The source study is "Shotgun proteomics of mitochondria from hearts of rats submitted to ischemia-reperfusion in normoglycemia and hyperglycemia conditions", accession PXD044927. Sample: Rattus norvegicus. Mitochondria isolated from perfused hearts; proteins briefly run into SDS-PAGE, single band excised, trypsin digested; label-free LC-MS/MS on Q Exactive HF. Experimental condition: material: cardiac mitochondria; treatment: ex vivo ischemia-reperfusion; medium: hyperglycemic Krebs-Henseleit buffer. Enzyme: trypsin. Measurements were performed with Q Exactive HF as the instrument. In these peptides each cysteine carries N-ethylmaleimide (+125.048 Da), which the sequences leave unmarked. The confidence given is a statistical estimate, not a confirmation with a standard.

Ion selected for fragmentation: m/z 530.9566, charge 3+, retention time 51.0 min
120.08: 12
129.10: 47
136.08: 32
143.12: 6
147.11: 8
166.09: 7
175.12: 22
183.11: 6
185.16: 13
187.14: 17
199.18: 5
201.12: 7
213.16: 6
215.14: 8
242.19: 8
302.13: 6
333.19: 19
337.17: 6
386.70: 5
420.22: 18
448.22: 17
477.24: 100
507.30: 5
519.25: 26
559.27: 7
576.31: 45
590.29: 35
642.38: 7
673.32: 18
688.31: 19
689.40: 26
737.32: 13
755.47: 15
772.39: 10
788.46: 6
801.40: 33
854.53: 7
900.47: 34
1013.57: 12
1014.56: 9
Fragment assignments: {"y1": 175.12, "y3": 333.19, "y4": 448.22, "y5": 519.25, "y6": 590.29, "y7": 737.32, "b2": 242.19, "b6": 642.38, "b7": 755.47, "b8": 854.53, "y7-CH4SO": 673.32, "y8-CH4SO": 772.39, "y11-H2O^2+": 559.27}
Suggested sequence: LKTIEGIVM[Oxidation]AADSAR
Assignment confidence: confident, 99%
Theoretical neutral mass: 1589.8447 Da
Intensity explained: 29%
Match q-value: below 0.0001
Order not shown by the fragments: L1-K2, T3-G6, S13-A14